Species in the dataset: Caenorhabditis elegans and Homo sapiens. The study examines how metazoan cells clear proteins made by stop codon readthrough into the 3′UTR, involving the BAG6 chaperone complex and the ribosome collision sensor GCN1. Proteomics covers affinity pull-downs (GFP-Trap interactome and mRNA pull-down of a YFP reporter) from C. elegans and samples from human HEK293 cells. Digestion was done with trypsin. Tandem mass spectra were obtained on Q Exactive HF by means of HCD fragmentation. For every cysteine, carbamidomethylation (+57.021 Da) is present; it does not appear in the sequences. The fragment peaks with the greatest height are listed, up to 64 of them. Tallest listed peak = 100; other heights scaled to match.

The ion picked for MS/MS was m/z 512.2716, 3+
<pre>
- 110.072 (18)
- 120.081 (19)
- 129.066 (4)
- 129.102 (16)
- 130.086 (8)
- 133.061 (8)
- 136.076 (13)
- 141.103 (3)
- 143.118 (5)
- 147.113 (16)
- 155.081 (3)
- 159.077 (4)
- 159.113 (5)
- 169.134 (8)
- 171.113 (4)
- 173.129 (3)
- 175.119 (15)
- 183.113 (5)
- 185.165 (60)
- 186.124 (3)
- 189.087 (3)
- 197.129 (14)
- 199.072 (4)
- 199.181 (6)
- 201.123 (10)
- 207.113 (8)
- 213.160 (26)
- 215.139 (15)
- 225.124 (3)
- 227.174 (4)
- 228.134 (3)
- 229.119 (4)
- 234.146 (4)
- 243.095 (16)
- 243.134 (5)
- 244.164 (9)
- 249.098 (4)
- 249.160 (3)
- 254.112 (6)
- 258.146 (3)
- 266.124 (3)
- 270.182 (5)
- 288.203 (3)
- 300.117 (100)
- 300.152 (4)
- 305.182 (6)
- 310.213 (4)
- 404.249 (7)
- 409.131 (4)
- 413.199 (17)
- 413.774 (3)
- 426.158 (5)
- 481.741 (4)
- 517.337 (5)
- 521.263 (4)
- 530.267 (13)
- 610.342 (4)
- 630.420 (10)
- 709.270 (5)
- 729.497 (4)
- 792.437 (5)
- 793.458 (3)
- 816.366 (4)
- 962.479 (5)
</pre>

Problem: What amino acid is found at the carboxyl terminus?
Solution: It is lysine (K).

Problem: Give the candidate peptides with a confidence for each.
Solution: QHCPDAPVILVGTK (prob. 90%)

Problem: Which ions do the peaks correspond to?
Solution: immonium H = 110.072 | y1-H2O = 129.102 | y1-NH3 = 130.086 | y1 = 147.113 | b2-NH3 = 249.098 | b2 = 266.124 | y3 = 305.182 | y4 = 404.249 | b3-NH3 = 409.131 | y8 2+ = 413.774 | b3 = 426.158 | y5 = 517.337 | y6 = 630.420 | b6 = 709.270 | y7 = 729.497